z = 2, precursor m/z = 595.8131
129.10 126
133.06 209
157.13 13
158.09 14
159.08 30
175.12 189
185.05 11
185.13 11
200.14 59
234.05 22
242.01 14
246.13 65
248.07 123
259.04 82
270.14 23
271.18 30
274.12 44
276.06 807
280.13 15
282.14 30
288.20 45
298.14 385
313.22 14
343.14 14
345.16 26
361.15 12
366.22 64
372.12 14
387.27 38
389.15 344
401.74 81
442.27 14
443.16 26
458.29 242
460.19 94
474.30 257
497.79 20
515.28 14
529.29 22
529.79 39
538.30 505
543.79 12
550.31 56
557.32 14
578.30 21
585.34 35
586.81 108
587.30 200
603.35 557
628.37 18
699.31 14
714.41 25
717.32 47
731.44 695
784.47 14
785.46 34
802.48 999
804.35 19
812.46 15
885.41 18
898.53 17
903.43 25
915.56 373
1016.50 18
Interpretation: DC(cam)LAKESVIR (confidence 0.99)
Error: -0.7 ppm
Bond coverage: 9 of 9
Residues the ladder does not order: none
Peaks accounted for:
157.13 LA-CO internal
158.09 y1-NH3
175.12 y1
185.13 LA internal
200.14 AK internal
246.13 C(cam)L-CO internal
248.07 a2
271.18 y2-NH3
274.12 C(cam)L internal
276.06 b2
288.20 y2
313.22 LAK internal
345.16 C(cam)LA internal
361.15 a3
366.22 y6++
387.27 y3
389.15 b3
401.74 y7++
442.27 LAKE internal
458.29 y8++
460.19 b4
474.30 y4
529.29 y9-H2O++
529.79 y9-NH3++
538.30 y9++
585.34 y5-H2O
586.81 precursor-H2O++
587.30 precursor-NH3++
603.35 y5
699.31 b6-H2O
714.41 y6-NH3
717.32 b6
731.44 y6
784.47 y7-H2O
785.46 y7-NH3
802.48 y7
804.35 b7
885.41 b8-H2O
898.53 y8-NH3
903.43 b8
915.56 y8
1016.50 b9

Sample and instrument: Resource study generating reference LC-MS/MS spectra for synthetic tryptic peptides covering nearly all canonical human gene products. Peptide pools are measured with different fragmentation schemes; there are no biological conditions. Conditions of this sample: run type: standard. The technique used to fragment the peptides was HCD. Sample: chemically synthesised peptides.